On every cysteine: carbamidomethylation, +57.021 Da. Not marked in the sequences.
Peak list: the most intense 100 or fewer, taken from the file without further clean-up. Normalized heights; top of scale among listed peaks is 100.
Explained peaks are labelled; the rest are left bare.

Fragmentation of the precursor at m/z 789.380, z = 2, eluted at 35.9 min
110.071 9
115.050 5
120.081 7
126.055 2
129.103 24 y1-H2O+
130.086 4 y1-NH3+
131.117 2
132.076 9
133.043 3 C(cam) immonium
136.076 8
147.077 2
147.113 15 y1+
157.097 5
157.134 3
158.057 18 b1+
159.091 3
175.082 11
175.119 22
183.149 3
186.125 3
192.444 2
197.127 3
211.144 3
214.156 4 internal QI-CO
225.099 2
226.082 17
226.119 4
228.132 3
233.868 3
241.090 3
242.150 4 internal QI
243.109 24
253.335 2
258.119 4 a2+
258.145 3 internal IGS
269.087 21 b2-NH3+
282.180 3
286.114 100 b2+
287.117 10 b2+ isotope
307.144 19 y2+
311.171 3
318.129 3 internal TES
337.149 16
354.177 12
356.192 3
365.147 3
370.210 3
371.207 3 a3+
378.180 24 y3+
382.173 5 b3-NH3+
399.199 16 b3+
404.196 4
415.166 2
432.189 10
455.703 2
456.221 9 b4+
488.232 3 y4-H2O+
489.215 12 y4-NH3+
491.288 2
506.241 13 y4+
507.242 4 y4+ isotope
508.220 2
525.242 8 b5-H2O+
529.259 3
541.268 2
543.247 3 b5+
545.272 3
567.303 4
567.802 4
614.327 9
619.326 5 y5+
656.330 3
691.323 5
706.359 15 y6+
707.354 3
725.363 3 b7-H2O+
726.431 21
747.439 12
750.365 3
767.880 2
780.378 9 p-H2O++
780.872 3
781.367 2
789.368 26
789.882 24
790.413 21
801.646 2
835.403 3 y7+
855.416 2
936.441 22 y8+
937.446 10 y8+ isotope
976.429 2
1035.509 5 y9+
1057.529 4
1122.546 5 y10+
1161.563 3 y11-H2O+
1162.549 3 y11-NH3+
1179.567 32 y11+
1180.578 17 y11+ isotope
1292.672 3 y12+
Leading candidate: [+43.0058]-NQIGSVTESIQACK - 0.50 / [+43.0058]-NQIGSVTESLQACK - 0.50

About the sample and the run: The biological source of the sample is Homo sapiens. Sample details: material: lung tissue; clinical group: lung squamous cell carcinoma tumor; method: label-free LC-MS/MS, Q Exactive, basic reversed-phase fractionation; fraction: bRPLC fraction 01. Fragmentation type: HCD.